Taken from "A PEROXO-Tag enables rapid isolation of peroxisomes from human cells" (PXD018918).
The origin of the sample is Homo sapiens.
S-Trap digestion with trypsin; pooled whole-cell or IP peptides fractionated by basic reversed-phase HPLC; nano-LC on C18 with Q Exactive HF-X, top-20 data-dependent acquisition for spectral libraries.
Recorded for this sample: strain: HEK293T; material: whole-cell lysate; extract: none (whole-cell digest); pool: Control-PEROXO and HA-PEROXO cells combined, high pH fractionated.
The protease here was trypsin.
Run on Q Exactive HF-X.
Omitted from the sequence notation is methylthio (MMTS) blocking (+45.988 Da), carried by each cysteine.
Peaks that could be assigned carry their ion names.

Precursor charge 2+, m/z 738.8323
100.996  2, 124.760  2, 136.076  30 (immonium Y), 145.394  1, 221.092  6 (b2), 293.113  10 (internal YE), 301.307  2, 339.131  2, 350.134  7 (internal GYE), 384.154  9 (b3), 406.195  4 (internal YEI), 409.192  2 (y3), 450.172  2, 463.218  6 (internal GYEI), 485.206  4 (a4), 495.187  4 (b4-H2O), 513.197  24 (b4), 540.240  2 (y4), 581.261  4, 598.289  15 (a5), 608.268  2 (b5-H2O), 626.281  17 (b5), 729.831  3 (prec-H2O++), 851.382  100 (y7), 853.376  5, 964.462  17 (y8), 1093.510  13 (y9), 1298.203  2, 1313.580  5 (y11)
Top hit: YGYEIPVDMLCK, probability 0.99
Mods: only the fixed ones | Molecular formula: C66H101N13O19S3 | Mass error: +0.1 ppm | Share of listed intensity explained: 93% | Bonds covered: 7 of 11 | From protein: Proteasome subunit alpha type-6 (PSMA6, P60900) | Precursor neutral mass: 1475.650 Da